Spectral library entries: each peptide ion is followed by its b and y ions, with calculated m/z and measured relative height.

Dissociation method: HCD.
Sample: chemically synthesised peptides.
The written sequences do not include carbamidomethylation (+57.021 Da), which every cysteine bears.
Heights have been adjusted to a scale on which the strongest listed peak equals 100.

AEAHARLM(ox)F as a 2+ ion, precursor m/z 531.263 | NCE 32
990.483;4% y8
896.441;3% b8
861.440;47% y7
790.403;50% y6
749.405;8% b7
653.344;100% y5
636.321;13% b6
582.307;21% y4
495.745;15% y8²⁺
480.220;6% b5
448.724;28% b8²⁺
431.224;77% y7²⁺
409.183;19% b4
395.705;97% y6²⁺
375.206;13% b7²⁺
318.664;9% b6²⁺
313.122;7% y2
272.124;8% b3
201.087;71% b2
166.086;16% y1

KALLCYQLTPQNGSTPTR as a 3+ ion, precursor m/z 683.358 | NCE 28
1091.592;48% b9
1058.522;11% y10
990.544;25% b8
960.486;6% y17²⁺
957.475;100% y9
877.460;36% b7
860.422;19% y8
749.401;10% b6
744.387;9% b13²⁺
732.363;44% y7
618.321;20% y6
586.338;14% b5
561.299;7% y5
546.299;15% b9²⁺
529.765;10% y10²⁺
479.241;89% y9²⁺
439.234;10% b7²⁺
426.307;6% b4
373.219;7% y3
175.119;15% y1

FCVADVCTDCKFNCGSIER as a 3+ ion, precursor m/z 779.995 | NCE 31
1646.672;7% y13
1486.641;9% y12
1385.594;12% y11
1270.567;16% y10
1110.536;11% y9
1095.955;11% y18²⁺
1015.940;63% y17²⁺
982.441;42% y8
966.406;85% y16²⁺
930.887;38% y15²⁺
873.374;41% y14²⁺
835.373;28% y7
823.840;49% y13²⁺
743.824;15% y12²⁺
721.330;18% y6
693.300;7% y11²⁺
635.787;18% y10²⁺
593.239;5% b5
561.299;16% y5
555.772;4% y9²⁺
504.278;4% y4
478.212;5% b4
407.175;20% b3
308.106;100% b2
304.162;9% y2
175.119;19% y1

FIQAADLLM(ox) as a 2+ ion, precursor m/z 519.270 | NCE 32
646.320;9% b6
531.293;5% b5
389.218;11% b3
279.137;24% y2
261.160;10% b2
166.053;100% y1

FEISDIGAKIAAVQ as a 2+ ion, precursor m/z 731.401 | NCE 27
1315.726;19% b13
1216.657;21% b12
1185.684;14% y12
1145.620;8% b11
1074.583;6% b10
1072.600;28% y11
985.568;10% y10
961.499;2% b9
870.541;13% y9
833.404;6% b8
762.367;3% b7
757.457;47% y8
705.345;10% b6
700.435;7% y7
658.366;2% b13²⁺
657.867;1% y13²⁺
629.398;9% y6
608.832;4% b12²⁺
593.346;2% y12²⁺
592.261;26% b5
573.314;3% b11²⁺
537.795;1% b10²⁺
536.803;1% y11²⁺
501.303;3% y5
481.253;1% b9²⁺
477.234;6% b4
390.202;21% b3
388.219;4% y4
317.182;7% y3
277.118;100% b2
246.145;36% y2
147.076;82% y1

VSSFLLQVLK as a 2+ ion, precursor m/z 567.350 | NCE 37
1034.625;58% y9
947.592;61% y8
860.560;40% y7
775.435;13% b7
713.492;91% y6
600.408;100% y5
487.324;49% y4
359.265;49% y3
274.140;2% b3
260.197;42% y2
187.108;55% b2
147.113;39% y1

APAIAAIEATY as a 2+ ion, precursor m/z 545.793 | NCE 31
808.456;13% b9
737.419;28% b8
608.377;16% b7
495.293;26% b6
483.209;1% y4
424.255;27% b5
354.166;2% y3
353.218;16% b4
283.129;39% y2
240.134;17% b3
182.081;100% y1
169.097;12% b2

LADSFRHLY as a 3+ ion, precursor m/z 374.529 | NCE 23
937.453;1% y7
827.416;2% b7
822.426;2% y6
735.394;1% y5
690.357;1% b6
588.325;1% y4
534.256;1% b5
504.749;100% y8²⁺
470.754;1% b8²⁺
469.230;32% y7²⁺
432.224;1% y3
414.212;13% b7²⁺
411.716;10% y6²⁺
368.200;1% y5²⁺
300.155;1% b3
295.165;4% y2
185.128;4% b2
182.081;4% y1

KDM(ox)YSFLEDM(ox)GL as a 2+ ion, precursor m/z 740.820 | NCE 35
1145.482;60% b9
1030.455;22% b8
901.412;71% b7
788.328;100% b6
693.312;9% y6
641.260;32% b5
580.228;7% y5
554.228;29% b4
515.731;4% b8²⁺
451.186;28% y4
391.165;23% b3
336.159;63% y3
244.129;32% b2
189.123;71% y2
132.102;46% y1

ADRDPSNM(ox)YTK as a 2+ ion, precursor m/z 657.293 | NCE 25
1167.474;32% b10
1066.426;23% b9
971.414;10% y8
903.362;10% b8
856.387;77% y7
756.327;9% b7
672.302;9% y5
584.240;25% b10²⁺
564.261;84% y9²⁺
555.252;6% b5
533.717;15% b9²⁺
458.199;100% b4
452.185;16% b8²⁺
411.224;11% y3
343.172;8% b3
248.160;29% y2
147.113;31% y1

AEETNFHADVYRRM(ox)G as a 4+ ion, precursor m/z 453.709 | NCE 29
806.370;4% y13²⁺
741.849;40% y12²⁺
691.325;54% y11²⁺
634.304;65% y10²⁺
580.930;5% y14³⁺
560.769;100% y9²⁺
537.916;38% y13³⁺
494.902;61% y12³⁺
492.240;57% y8²⁺
461.219;24% y11³⁺
456.721;11% y7²⁺
423.205;22% y10³⁺
399.208;53% y6²⁺
374.182;13% y9³⁺
330.130;5% b3
201.087;64% b2

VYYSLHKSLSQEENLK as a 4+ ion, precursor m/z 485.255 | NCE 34
1175.627;31% y10
1047.532;57% y9
960.500;13% y8
847.416;49% y7
838.436;27% y14²⁺
760.384;26% y6
756.904;70% y13²⁺
718.364;7% b12²⁺
713.388;15% y12²⁺
656.846;71% y11²⁺
632.325;75% y5
613.648;9% y15³⁺
588.317;23% y10²⁺
559.293;28% y14³⁺
546.298;6% b9²⁺
503.282;45% y4
426.202;9% b3
374.240;35% y3
263.139;25% b2
260.197;32% y2
147.113;100% y1